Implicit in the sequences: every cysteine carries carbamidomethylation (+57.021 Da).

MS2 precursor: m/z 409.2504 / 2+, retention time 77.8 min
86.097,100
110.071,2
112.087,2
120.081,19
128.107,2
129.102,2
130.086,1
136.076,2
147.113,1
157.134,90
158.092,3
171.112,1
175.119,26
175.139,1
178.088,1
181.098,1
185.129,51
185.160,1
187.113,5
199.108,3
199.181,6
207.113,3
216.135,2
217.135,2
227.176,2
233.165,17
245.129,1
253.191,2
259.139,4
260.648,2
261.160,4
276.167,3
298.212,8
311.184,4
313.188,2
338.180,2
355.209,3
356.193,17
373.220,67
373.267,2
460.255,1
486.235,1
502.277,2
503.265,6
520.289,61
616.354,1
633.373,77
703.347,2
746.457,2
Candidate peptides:
1. ALLFPTR: 0.99
Modified residues: none; Elemental formula: C39H64N10O9; Precursor mass error: +0.6 ppm; Explained intensity: 94%; Cleavages seen: 6 of 6; Order taken from the database: none
Peak annotations: 86.097 Imm-L/I; 112.087 Imm-R-NH3; 120.081 Imm-F; 157.134 a2; 158.092 y1-NH3; 171.112 int(PT-CO); 175.119 y1; 181.098 int(PT-H2O); 185.129 b2; 199.108 int(PT); 199.181 int(LL-CO); 217.135 int(FP-CO); 227.176 int(LL); 233.165 int(LF-CO); 245.129 int(FP); 259.139 y2-NH3; 260.648 y4(2+); 261.160 int(LF); 276.167 y2; 298.212 b3; 355.209 y3-H2O; 356.193 y3-NH3; 373.220 y3; 502.277 y4-H2O; 503.265 y4-NH3; 520.289 y4; 633.373 y5; 746.457 y6

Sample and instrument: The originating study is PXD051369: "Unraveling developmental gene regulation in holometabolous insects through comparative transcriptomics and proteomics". The specimen is from Bombyx mori. Recorded for this sample: material: whole animal; time: egg, freshly laid (white); stage: egg. Protease for the digest: trypsin. Instrument = Orbitrap Exploris 480; fragmentation = HCD.